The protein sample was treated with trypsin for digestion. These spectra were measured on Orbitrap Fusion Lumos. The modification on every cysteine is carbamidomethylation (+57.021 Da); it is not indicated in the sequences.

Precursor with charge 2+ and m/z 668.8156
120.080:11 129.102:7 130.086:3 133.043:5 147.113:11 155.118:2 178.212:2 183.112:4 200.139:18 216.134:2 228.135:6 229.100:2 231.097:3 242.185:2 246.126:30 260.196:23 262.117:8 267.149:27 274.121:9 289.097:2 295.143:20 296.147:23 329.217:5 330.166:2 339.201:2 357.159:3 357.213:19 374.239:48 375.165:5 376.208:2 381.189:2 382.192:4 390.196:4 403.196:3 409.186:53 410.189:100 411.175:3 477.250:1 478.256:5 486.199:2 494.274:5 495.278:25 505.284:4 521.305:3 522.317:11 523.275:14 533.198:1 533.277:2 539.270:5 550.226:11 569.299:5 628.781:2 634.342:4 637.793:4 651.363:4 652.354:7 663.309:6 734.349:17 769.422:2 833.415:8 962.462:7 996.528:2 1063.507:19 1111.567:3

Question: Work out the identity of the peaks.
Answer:
147.11 y1
390.20 y3
550.23 y4
663.31 y5
734.35 y6
833.42 y7
962.46 y8
1063.51 y9
274.12 b2
375.17 b3
129.10 y1-H2O
130.09 y1-NH3
533.20 y4-NH3
357.16 b3-H2O
486.20 b4-H2O
133.04 a1
246.13 a2
330.17 int TEV

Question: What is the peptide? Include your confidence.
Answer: CLTEVALCQDK
ID confidence: 99%
Alternative assignments: -